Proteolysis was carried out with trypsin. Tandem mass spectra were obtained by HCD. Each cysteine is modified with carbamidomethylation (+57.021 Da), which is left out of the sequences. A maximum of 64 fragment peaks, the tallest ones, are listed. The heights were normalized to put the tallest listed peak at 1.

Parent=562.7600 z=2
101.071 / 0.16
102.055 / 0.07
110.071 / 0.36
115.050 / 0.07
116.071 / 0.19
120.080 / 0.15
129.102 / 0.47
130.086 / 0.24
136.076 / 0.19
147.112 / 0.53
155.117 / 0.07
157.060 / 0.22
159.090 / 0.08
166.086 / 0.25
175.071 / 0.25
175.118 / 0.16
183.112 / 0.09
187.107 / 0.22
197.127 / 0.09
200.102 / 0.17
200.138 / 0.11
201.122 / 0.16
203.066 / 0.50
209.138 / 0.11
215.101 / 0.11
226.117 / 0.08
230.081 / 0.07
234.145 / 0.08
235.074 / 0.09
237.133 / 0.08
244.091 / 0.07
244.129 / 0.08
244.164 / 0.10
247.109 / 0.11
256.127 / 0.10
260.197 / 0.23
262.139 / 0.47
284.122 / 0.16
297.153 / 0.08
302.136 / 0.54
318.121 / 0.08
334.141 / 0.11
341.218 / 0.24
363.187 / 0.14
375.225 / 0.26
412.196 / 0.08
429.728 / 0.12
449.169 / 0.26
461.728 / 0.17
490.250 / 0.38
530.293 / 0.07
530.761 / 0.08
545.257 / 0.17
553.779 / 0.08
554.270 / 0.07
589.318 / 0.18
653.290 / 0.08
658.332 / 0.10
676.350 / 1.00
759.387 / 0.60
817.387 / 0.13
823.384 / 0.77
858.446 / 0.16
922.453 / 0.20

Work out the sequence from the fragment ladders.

Converting the precursor at m/z 562.7600 (2+) to neutral mass gives 1123.505 Da.

Series: y; read from: C-terminus; start: water plus a proton (19.018):
y1 147.112: +128.094 = K
y2 262.139: +115.027 = D
y3 375.225: +113.086 = L/I
y4 490.250: +115.025 = D
y5 589.318: +99.068 = V
y6 676.350: +87.032 = S
y7 823.384: +147.034 = M(+15.99)
y8 922.453: +99.069 = V
Between the last y ion and the whole peptide (MH+): 202.06 = possibly A + M, or D + S (order not shown)

Starting from a proton (1.007), the b series reads from the N-terminus:
b2 203.066: +202.059 = possibly A + M, or D + S (order not shown)
b3 302.136: +99.070 = V
b4 449.169: +147.033 = M(+15.99)

Putting the steps together: [202.059 Da]VM(ox)SVDLDK. This is not a full sequence. L stands for leucine or isoleucine, which have the same mass.

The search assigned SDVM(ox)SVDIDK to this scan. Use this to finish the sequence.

- SD: calculated 202.059, observed 202.059
Whole peptide: calculated 1123.507 Da, measured 1123.505.

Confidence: 99%
Interpreted peaks: y1 = 147.112, y2 = 262.139, y3 = 375.225, y4 = 490.250, y5 = 589.318, y6 = 676.350, y7 = 823.384, y7(2+) = 412.196, y8 = 922.453, y8(2+) = 461.728, b2 = 203.066, b3 = 302.136, b4 = 449.169, y1-H2O = 129.102, y1-NH3 = 130.086, y2-H2O = 244.129, y7-CH4SO = 759.387, y8-CH4SO(2+) = 429.728, b3-H2O = 284.122, a2 = 175.071, parent-CH4SO(2+) = 530.761, internal-SV = 187.107, internal-DV = 215.101, internal-M(ox)S = 235.074, internal-VM(ox) = 247.109, internal-VM(ox)S = 334.141